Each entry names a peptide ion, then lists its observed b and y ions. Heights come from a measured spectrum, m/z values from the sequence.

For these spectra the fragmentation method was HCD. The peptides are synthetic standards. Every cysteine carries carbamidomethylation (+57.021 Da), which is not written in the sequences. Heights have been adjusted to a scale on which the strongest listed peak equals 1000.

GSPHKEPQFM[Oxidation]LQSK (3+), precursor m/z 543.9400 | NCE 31
- 145.061 355 [b2]
- 147.113 290 [y1]
- 234.145 452 [y2]
- 362.203 129 [y3]
- 367.185 65 [b7++]
- 379.172 97 [b4]
- 385.199 129 [y6++]
- 431.214 161 [b8++]
- 449.229 65 [y7++]
- 475.287 387 [y4]
- 497.755 516 [y8++]
- 504.749 65 [b9++]
- 507.267 97 [b5]
- 578.266 129 [b10++]
- 622.323 419 [y5]
- 626.324 387 [y10++]
- 634.808 97 [b11++]
- 636.310 226 [b6]
- 694.853 1000 [y11++]
- 698.838 32 [b12++]
- 733.363 65 [b7]
- 742.354 32 [b13++]
- 743.380 645 [y12++]
- 769.391 645 [y6]
- 861.421 65 [b8]
- 897.450 65 [y7]
- 994.503 226 [y8]
- 1123.545 97 [y9]
- 1251.640 65 [y10]

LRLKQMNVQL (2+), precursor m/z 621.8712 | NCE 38
- 132.102 490 [y1]
- 260.160 160 [y2]
- 270.192 420 [b2]
- 383.277 220 [b3]
- 442.760 260 [b7++]
- 492.295 270 [b8++]
- 511.371 390 [b4]
- 639.430 410 [b5]
- 770.471 240 [b6]
- 884.513 1000 [b7]
- 983.582 370 [b8]

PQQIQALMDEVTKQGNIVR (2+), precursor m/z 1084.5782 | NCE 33
- 175.119 156 [y1]
- 226.119 406 [b2]
- 354.177 1000 [b3]
- 467.261 406 [b4]
- 558.336 219 [y5]
- 595.320 188 [b5]
- 666.357 281 [b6]
- 686.394 281 [y6]
- 779.441 156 [b7]
- 907.993 62 [y16++]
- 915.537 281 [y8]
- 972.023 188 [y17++]
- 1014.605 156 [y9]
- 1036.052 62 [y18++]
- 1143.648 312 [y10]
- 1258.675 344 [y11]
- 1389.715 438 [y12]
- 1502.800 250 [y13]
- 1573.837 281 [y14]
- 1701.895 188 [y15]

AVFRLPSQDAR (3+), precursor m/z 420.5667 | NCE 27
- 171.113 70 [b2]
- 175.119 20 [y1]
- 246.156 270 [y2]
- 337.167 10 [y6++]
- 361.183 30 [y3]
- 471.759 40 [y8++]
- 474.282 20 [b4]
- 489.242 20 [y4]
- 545.294 1000 [y9++]
- 576.274 30 [y5]
- 587.366 20 [b5]
- 594.828 90 [y10++]
- 673.326 40 [y6]
- 786.410 20 [y7]

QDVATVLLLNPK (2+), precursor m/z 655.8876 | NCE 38
- 147.113 170 [y1]
- 244.093 680 [b2]
- 244.166 1000 [y2]
- 343.161 350 [b3]
- 358.208 540 [y3]
- 414.198 40 [b4]
- 471.293 280 [y4]
- 515.246 20 [b5]
- 584.377 270 [y5]
- 614.314 10 [b6]
- 697.461 420 [y6]
- 796.529 180 [y7]
- 897.577 210 [y8]
- 968.614 170 [y9]
- 1067.682 50 [y10]
- 1182.709 20 [y11]

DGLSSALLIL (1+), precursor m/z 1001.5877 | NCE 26
- 245.186 40 [y2]
- 286.140 30 [b3]
- 373.172 30 [b4]
- 471.354 30 [y4]
- 531.241 260 [b6]
- 644.325 830 [b7]
- 757.409 1000 [b8]
- 870.493 360 [b9]

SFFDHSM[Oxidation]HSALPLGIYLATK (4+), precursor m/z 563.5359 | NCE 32
- 147.113 80 [y1]
- 235.108 40 [b2]
- 248.160 170 [y2]
- 298.176 70 [y5++]
- 319.198 280 [y3]
- 354.718 20 [y6++]
- 432.282 250 [y4]
- 488.297 20 [y9++]
- 503.198 40 [b8++]
- 546.714 140 [b9++]
- 582.232 740 [b10++]
- 595.345 630 [y5]
- 638.774 1000 [b11++]
- 687.301 80 [b12++]
- 708.429 60 [y6]
- 743.843 50 [b13++]
- 765.451 370 [y7]
- 772.354 160 [b14++]
- 828.896 20 [b15++]
- 878.535 30 [y8]
- 975.587 20 [y9]
- 1163.458 30 [b10]
- 1276.542 100 [b11]